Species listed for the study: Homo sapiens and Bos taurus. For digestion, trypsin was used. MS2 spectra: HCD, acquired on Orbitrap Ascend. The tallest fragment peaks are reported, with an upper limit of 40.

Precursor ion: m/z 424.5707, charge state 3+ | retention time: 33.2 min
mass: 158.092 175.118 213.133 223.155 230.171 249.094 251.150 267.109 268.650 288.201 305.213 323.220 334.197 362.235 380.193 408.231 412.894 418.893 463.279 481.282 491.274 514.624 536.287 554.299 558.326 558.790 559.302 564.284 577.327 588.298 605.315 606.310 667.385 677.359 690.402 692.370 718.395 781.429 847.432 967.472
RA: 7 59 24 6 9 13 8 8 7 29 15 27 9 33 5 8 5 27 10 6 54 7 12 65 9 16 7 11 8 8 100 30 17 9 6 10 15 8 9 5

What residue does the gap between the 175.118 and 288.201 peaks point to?
The residue matching the gap of 113.083 is leucine or isoleucine (L/I), residue mass 113.084.

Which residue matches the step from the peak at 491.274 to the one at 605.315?
Here the gap is 114.041, a match for asparagine (N) with its residue mass of 114.043.

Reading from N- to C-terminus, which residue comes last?
Residue: arginine (R).

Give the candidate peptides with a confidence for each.
(tmtpro)-GENLEHLR (confidence 99%)

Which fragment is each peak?
158.092 is y1-NH3; 175.118 is y1; 213.133 is y3²⁺; 223.155 is int HL-CO; 249.094 is int EH-H2O; 251.150 is int HL; 267.109 is int EH; 268.650 is y4-H2O²⁺; 288.201 is y2; 305.213 is whole tag; 334.197 is y5²⁺; 362.235 is b1; 408.231 is y3-NH3; 418.893 is p-NH3³⁺; 463.279 is a2; 491.274 is b2; 536.287 is y4-H2O; 554.299 is y4; 577.327 is a3; 588.298 is b3-NH3; 605.315 is b3; 667.385 is y5; 690.402 is a4; 718.395 is b4; 781.429 is y6; 847.432 is b5; 967.472 is b6-NH3

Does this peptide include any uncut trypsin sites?
Count: 0.